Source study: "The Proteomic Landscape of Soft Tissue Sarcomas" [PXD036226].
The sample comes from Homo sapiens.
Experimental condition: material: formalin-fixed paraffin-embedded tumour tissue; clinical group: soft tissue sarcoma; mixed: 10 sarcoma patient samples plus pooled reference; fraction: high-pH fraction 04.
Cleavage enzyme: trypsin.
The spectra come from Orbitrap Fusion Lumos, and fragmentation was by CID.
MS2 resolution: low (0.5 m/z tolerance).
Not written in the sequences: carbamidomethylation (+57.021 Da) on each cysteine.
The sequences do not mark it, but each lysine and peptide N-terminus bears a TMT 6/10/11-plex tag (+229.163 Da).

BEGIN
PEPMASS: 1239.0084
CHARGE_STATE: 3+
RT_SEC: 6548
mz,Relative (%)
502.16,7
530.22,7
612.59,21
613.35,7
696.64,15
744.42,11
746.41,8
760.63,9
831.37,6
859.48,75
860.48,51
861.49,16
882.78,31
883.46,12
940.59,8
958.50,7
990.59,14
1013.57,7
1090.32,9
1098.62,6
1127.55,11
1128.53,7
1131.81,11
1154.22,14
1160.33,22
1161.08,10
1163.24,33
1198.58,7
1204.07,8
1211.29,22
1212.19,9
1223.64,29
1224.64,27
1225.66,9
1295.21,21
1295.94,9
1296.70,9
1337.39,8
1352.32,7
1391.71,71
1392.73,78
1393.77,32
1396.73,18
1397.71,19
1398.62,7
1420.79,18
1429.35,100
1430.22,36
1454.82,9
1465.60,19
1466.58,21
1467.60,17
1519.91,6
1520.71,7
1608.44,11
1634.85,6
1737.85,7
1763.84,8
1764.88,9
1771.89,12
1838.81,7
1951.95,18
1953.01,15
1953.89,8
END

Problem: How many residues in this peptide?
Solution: Residue count: 35.

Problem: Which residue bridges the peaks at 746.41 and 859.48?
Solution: Difference 113.07, in line with leucine or isoleucine (L/I) (residue mass 113.08).

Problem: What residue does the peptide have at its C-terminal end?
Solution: Arginine, symbol R.

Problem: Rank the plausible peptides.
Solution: ASNPFLPGGGPATGPSVTNPFQPAPPATLTLNQLR
Chance of being right: 99%

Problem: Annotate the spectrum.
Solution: 502.16 b3, 530.22 y4, 696.64 y13++, 744.42 y6, 746.41 b5, 760.63 y14++, 831.37 a6, 859.48 b6, 860.48 b6 iso1, 882.78 y16++, 940.59 y8-H2O, 958.50 y8, 1013.57 b8, 1098.62 b21++, 1127.55 b10, 1128.53 b10 iso1, 1131.81 y21++, 1160.33 y22++, 1211.29 b23++, 1223.64 y11, 1391.71 y13, 1396.73 b13, 1397.71 b13 iso1, 1420.79 b28-H2O++, 1519.91 y14, 1520.71 y14 iso1, 1763.84 y16, 1764.88 y16 iso1, 1951.95 b19, 1953.01 b19 iso1